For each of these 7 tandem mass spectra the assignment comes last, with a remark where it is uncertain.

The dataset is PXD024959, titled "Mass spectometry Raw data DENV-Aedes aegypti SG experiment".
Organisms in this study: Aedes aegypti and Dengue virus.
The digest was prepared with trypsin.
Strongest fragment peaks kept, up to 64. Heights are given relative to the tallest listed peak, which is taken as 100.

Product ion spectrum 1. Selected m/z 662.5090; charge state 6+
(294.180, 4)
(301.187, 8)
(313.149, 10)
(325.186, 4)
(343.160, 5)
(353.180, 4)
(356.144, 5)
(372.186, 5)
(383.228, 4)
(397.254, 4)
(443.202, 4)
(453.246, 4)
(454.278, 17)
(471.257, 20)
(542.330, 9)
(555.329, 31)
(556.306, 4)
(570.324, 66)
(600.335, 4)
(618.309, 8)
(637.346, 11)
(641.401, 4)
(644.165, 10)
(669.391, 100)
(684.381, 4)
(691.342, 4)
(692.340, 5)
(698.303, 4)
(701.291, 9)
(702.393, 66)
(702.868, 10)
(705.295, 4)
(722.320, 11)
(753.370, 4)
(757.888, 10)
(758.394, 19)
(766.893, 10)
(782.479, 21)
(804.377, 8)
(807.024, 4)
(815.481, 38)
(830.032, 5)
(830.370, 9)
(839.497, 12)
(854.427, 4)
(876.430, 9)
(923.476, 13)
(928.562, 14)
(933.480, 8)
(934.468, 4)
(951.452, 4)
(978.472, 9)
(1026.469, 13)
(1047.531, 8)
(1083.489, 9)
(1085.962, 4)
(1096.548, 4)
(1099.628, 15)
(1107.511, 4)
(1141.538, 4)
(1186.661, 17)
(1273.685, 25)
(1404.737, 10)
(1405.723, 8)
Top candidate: KQDVVVLGSQEGAMHTALTGATEIQMSSGNLLFTGHLK picked at isotope +1
Confidence: 30%
Lower-ranked matches: KQDVVVLGSQEGAMHTALTGATEIQMSSGNILFTGHLK picked at isotope +1, 30%; KQDVVVIGSQEGAMHTALTGATEIQMSSGNLLFTGHLK picked at isotope +1, 30%
Fragment matches for the leading candidate:
* 669.39 = b6
* 702.39 = y6
* 570.32 = b5
* 815.48 = y7
* 555.33 = y5
* 1273.69 = y12
* 782.48 = b7
* 471.26 = b4
* 758.39 = y14-NH3++
* 1186.66 = y11
* 454.28 = y4
* 1099.63 = y10
* 928.56 = y8
* 839.50 = b8
* 637.35 = y12++
* 766.89 = y14++
* 702.87 = y13++
* 1404.74 = y13
* 757.89 = y14-H2O++
* 542.33 = a5
* 876.43 = b17++
* 1047.53 = b21++
* 372.19 = b3
* 343.16 = QDV internal
* 383.23 = b7-NH3++
* 443.20 = FTGH internal
* 641.40 = a6
* 453.25 = b4-H2O
* 684.38 = y6-H2O
* 397.25 = y3

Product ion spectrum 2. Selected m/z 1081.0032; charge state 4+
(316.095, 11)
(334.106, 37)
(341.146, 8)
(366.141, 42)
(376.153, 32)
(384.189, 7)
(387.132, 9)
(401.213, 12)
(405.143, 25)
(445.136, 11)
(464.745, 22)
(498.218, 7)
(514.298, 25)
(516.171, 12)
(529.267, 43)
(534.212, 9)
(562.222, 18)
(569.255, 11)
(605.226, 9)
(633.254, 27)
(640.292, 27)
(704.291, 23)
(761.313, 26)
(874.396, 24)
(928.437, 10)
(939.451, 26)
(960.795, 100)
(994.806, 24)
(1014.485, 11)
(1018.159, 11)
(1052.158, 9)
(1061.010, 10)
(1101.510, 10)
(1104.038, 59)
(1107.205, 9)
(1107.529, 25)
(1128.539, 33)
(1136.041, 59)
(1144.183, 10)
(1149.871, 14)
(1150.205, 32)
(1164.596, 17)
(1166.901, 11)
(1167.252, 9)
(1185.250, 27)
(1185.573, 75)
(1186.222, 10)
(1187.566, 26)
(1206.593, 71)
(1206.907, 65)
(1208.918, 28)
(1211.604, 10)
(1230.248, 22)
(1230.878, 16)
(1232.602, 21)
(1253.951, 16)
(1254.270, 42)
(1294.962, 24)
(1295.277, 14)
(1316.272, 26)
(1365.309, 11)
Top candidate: VEM(+15.99)GEAAGIFM(+31.99)TATPPGSRDPFPQSNAPIMDEEREIPER
Confidence: 20%
Lower-ranked matches: VEM(+15.99)GEAAGIFMTATPPGSRDPFPQSNAPIM(+31.99)DEEREIPER, 10%
Fragment matches for the leading candidate:
* 529.27 = y8++
* 334.11 = EM(+15.99)G internal
* 1150.21 = y30+++ 13C
* 376.15 = b3
* 633.25 = b6
* 640.29 = b7-CH4SO
* 761.31 = b8
* 1187.57 = y31+++
* 514.30 = y4
* 405.14 = M(+15.99)GEA internal
* 874.40 = b9
* 704.29 = b7
* 464.75 = y7++
* 1230.25 = y33+++
* 562.22 = b5
* 1149.87 = y30+++
* 401.21 = y3
* 569.26 = b6-CH4SO
* 316.10 = EM(+15.99)G-H2O internal
* 498.22 = b5-CH4SO
* 384.19 = y3-NH3

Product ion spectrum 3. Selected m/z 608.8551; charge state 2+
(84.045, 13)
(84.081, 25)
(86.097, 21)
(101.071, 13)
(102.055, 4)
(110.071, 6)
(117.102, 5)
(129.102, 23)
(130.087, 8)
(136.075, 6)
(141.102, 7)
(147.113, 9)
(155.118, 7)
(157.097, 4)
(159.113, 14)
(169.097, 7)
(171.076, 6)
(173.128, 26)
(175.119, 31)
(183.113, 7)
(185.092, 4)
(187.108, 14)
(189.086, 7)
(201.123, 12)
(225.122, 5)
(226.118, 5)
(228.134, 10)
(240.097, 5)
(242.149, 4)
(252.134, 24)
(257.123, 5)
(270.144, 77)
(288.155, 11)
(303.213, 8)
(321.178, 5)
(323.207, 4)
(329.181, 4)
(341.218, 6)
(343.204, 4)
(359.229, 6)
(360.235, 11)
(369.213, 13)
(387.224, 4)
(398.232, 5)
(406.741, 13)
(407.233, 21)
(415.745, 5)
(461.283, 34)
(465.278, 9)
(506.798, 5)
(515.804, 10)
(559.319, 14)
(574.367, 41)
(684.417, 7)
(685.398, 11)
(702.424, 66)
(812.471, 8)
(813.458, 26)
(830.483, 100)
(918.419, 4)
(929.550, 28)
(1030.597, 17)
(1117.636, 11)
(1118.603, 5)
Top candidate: VSTVQQLTK(+57.02)R
Confidence: 75%
Lower-ranked matches: none
Fragment matches:
* 830.48 = y6
* 270.14 = b3-H2O
* 702.42 = y5
* 574.37 = y4
* 461.28 = y3
* 175.12 = y1
* 929.55 = y7
* 173.13 = TV-CO internal
* 813.46 = y6-NH3
* 86.10 = immonium L/I
* 407.23 = y6-NH3++
* 1030.60 = y8
* 159.11 = a2
* 559.32 = y9++
* 187.11 = b2
* 369.21 = b4-H2O
* 84.05 = immonium Q-NH3
* 406.74 = y6-H2O++
* 101.07 = immonium Q
* 201.12 = TV internal
* 360.24 = y2
* 288.16 = b3
* 685.40 = y5-NH3
* 1117.64 = y9
* 228.13 = VQ internal
* 515.80 = y8++
* 465.28 = y7++
* 812.47 = y6-H2O
* 684.42 = y5-H2O
* 169.10 = b2-H2O
* 183.11 = TV-H2O internal
* 189.09 = ST internal
* 359.23 = a4
* 171.08 = ST-H2O internal
* 415.75 = y6++
* 506.80 = y8-H2O++
* 257.12 = QQ internal
* 387.22 = b4
* 329.18 = TVQ internal
* 242.15 = QL internal

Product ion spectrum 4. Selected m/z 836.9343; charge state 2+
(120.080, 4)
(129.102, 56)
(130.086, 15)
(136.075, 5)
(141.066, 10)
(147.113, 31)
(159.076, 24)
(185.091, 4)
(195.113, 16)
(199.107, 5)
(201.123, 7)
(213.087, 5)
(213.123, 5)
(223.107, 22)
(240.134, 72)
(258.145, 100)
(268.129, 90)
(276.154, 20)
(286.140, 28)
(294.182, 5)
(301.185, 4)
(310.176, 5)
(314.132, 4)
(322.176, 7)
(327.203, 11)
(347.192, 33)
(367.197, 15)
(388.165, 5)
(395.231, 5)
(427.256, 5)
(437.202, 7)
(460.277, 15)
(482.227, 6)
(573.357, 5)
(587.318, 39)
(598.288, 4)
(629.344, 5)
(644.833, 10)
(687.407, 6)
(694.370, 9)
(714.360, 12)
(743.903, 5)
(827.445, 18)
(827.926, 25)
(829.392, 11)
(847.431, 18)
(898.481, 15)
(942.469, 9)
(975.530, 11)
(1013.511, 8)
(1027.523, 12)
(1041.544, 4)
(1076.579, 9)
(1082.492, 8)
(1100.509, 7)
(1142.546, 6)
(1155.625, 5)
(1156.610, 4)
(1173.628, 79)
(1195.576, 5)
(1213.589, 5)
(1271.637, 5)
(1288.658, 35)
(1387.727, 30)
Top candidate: E(+57.02)VVDPTKC(+57.02)NLLAEK
Confidence: 75%
Lower-ranked matches: (+57.02)-EVVDPTKC(+57.02)NLLAEK, 10%
Source protein: Alpha-2-HS-glycoprotein (AHSG, P12763); Species: Bos taurus
Fragment matches for the leading candidate:
* 258.15 = a2
* 268.13 = b2-H2O
* 1173.63 = y10
* 129.10 = y1-H2O
* 587.32 = y10++
* 1288.66 = y11
* 347.19 = y3
* 147.11 = y1
* 1387.73 = y12
* 286.14 = b2
* 827.93 = parent-H2O++
* 159.08 = a1
* 276.15 = y2
* 847.43 = y7
* 367.20 = b3-H2O
* 460.28 = y4
* 130.09 = y1-NH3
* 714.36 = PTKC(+57.02)NL internal
* 975.53 = y8
* 327.20 = PTK internal
* 644.83 = y11++
* 694.37 = y12++
* 1076.58 = y9
* 1082.49 = b9-H2O
* 1100.51 = b9
* 482.23 = b4-H2O
* 687.41 = y6
* 388.17 = C(+57.02)NL internal
* 1155.63 = y10-H2O
* 743.90 = y13++
* 1213.59 = b10
* 199.11 = PT internal
* 427.26 = LLAE internal
* 573.36 = y5
* 213.09 = DP internal
* 1271.64 = y11-NH3
* 1195.58 = b10-H2O
* 1156.61 = y10-NH3
* 314.13 = DPT internal
* 598.29 = b10-H2O++
* 185.09 = DP-CO internal

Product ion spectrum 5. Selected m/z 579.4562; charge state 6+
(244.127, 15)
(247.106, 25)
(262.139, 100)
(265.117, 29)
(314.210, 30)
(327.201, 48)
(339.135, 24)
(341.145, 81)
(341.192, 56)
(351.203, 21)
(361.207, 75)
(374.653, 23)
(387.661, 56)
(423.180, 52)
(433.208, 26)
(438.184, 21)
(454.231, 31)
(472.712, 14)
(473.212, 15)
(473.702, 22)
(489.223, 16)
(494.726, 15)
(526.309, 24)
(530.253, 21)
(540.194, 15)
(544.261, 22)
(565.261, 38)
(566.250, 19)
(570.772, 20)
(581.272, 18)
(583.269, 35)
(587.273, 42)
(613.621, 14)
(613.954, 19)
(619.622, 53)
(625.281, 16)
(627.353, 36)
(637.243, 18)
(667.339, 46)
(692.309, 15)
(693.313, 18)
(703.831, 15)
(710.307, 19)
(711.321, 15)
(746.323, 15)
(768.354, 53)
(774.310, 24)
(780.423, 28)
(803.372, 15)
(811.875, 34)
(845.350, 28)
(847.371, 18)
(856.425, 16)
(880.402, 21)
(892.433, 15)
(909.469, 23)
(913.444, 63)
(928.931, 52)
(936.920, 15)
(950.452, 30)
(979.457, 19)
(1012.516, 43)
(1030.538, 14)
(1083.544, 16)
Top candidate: IVQPEN(+0.98)LEYTIVITPHSGEEHAVGNDTGKHGK picked at isotope +1
Confidence: 65%
Lower-ranked matches: IVQ(+0.98)PENLEYTIVITPHSGEEHAVGNDTGKHGK picked at isotope +1, 15%; IVQPENLEYTIVITPHSGEEHAVGNDTGKHGK picked at isotope +2, 10%
Fragment matches for the leading candidate:
* 913.44 = y9
* 341.19 = y3
* 768.35 = y15++
* 619.62 = y18+++
* 928.93 = y18++
* 1012.52 = y10
* 587.27 = y17+++
* 627.35 = y6
* 811.88 = y16++
* 454.23 = VQPE internal
* 526.31 = y5
* 880.40 = y17++
* 979.46 = y19++
* 1083.54 = y11
* 856.43 = y8
* 803.37 = y16-NH3++

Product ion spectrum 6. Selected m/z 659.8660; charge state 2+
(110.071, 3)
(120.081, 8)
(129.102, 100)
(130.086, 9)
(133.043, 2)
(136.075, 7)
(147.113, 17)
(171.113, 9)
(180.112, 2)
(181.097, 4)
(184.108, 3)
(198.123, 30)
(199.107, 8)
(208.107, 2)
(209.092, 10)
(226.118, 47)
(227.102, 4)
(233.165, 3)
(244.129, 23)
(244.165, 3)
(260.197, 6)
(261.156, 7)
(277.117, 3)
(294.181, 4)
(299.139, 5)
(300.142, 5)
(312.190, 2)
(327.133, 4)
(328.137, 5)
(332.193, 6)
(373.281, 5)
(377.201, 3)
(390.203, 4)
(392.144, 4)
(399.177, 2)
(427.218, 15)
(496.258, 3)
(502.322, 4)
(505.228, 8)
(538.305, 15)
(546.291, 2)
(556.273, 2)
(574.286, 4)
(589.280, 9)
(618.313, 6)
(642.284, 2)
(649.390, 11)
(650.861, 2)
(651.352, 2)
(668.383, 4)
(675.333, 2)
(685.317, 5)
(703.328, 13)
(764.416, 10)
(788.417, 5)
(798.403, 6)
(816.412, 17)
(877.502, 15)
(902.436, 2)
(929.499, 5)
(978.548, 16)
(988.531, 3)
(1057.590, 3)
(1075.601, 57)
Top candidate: N(+0.98)KPTLDFELIK
Confidence: 75%
Lower-ranked matches: none
Fragment matches:
* 129.10 = y1-H2O
* 1075.60 = y9
* 226.12 = b2-H2O
* 244.13 = b2
* 147.11 = y1
* 978.55 = y8
* 877.50 = y7
* 538.31 = y9++
* 427.22 = PTLD internal
* 703.33 = PTLDFE internal
* 649.39 = y5
* 764.42 = y6
* 130.09 = y1-NH3
* 171.11 = PT-CO internal
* 199.11 = PT internal
* 120.08 = immonium F
* 505.23 = LDFE internal
* 260.20 = y2
* 373.28 = y3
* 181.10 = PT-H2O internal
* 392.14 = DFE internal
* 502.32 = y4
* 294.18 = PTL-H2O internal
* 574.29 = PTLDF internal
* 390.20 = FEL internal
* 227.10 = b2-NH3
* 1057.59 = y9-H2O
* 277.12 = FE internal
* 651.35 = parent-NH3++
* 650.86 = parent-H2O++
* 312.19 = PTL internal

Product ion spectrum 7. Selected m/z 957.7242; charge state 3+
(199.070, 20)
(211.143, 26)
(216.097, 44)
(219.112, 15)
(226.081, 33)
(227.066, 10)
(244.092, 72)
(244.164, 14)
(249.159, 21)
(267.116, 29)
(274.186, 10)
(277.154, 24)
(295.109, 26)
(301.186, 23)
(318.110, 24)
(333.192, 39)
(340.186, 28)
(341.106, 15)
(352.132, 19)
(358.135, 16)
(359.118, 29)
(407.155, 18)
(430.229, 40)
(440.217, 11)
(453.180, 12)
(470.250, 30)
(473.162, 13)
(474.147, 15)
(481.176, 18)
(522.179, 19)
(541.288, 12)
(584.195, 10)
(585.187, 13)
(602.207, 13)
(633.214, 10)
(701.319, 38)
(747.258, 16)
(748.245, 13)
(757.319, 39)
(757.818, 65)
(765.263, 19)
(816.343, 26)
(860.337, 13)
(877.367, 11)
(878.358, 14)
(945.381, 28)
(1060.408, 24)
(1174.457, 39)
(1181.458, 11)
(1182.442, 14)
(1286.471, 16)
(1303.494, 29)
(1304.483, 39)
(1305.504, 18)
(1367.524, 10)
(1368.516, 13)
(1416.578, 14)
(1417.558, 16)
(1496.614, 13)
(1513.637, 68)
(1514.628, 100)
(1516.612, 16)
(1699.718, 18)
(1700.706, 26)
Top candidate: NEN(+0.98)DQYIYMGEPLENDEDC(+57.02)AHWK
Confidence: 80%
Lower-ranked matches: NENDQ(+0.98)YIYMGEPLENDEDC(+57.02)AHWK, 10%
Fragment matches for the leading candidate:
* 1514.63 = y12 13C
* 244.09 = b2
* 1513.64 = y12
* 757.82 = y12++ 13C
* 216.10 = a2
* 333.19 = y2
* 1174.46 = y9
* 757.32 = y12++
* 701.32 = y5
* 226.08 = b2-H2O
* 470.25 = y3
* 267.12 = YM-CO internal
* 1303.49 = y10
* 359.12 = b3
* 945.38 = y7
* 340.19 = EPL internal
* 295.11 = YM internal
* 211.14 = PL internal
* 816.34 = y6
* 318.11 = MGE internal
* 277.15 = YI internal
* 1060.41 = y8
* 249.16 = YI-CO internal
* 352.13 = YMG internal
* 522.18 = N(+0.98)DQY internal
* 765.26 = b6
* 481.18 = YMGE internal
* 1699.72 = y14
* 407.16 = DQY internal
* 1286.47 = y10-NH3
* 747.26 = b6-H2O
* 341.11 = b3-H2O
* 474.15 = b4
* 1416.58 = y11
* 878.36 = b7
* 748.25 = b6-NH3
* 602.21 = b5
* 585.19 = b5-NH3
* 860.34 = b7-H2O
* 1496.61 = y12-NH3
* 541.29 = y4
* 440.22 = YIY internal
* 584.20 = b5-H2O
* 227.07 = b2-NH3